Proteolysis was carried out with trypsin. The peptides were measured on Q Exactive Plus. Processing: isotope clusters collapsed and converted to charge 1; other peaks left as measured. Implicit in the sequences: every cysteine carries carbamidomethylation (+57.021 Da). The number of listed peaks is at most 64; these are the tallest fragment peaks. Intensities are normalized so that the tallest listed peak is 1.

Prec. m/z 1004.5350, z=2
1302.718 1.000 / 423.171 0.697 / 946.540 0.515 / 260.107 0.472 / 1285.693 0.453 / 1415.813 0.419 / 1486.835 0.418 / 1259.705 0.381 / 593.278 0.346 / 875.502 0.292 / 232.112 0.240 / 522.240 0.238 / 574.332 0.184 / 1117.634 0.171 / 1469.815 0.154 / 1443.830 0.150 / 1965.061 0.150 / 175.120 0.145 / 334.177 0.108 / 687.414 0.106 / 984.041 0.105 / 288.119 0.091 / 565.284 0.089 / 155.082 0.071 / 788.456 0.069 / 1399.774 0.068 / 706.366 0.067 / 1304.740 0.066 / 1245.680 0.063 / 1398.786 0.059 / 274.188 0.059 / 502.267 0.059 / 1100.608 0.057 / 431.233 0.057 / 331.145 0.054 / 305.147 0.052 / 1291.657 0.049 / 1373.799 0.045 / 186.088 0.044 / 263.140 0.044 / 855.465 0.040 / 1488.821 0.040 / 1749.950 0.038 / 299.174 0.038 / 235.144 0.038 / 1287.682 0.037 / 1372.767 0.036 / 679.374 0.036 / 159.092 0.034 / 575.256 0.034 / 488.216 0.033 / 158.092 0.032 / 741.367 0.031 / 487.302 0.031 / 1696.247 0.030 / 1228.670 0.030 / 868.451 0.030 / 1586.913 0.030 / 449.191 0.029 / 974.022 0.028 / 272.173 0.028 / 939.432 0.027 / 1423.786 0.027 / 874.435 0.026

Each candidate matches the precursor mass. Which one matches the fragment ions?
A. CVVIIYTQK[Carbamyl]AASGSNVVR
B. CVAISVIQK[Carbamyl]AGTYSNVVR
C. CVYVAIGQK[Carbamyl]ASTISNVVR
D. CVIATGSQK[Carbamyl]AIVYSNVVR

Candidate C: CVYVAIGQK[Carbamyl]ASTISNVVR. b and y ion matches: 5 for A, 6 for B, 18 for C and 5 for D.

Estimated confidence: 90%
Identified fragments:
y1-NH3+	158.092
y1+	175.120
internal-GQ	186.088
a2+	232.112
internal-VY-CO	235.144
b2+	260.107
internal-VY	263.140
y2+	274.188
internal-IGQ	299.174
internal-YVA	334.177
b3+	423.171
y4+	487.302
b4+	522.240
a5+	565.284
y5+	574.332
b5+	593.278
y6+	687.414
b6+	706.366
y7+	788.456
y8+	875.502
y9+	946.540
y10-NH3+	1100.608
y10+	1117.634
y11-NH3+	1228.670
y11+	1245.680
y12-NH3+	1285.693
y12+	1302.718
y13-NH3+	1398.786
y13+	1415.813
y14-NH3+	1469.815
y14+	1486.835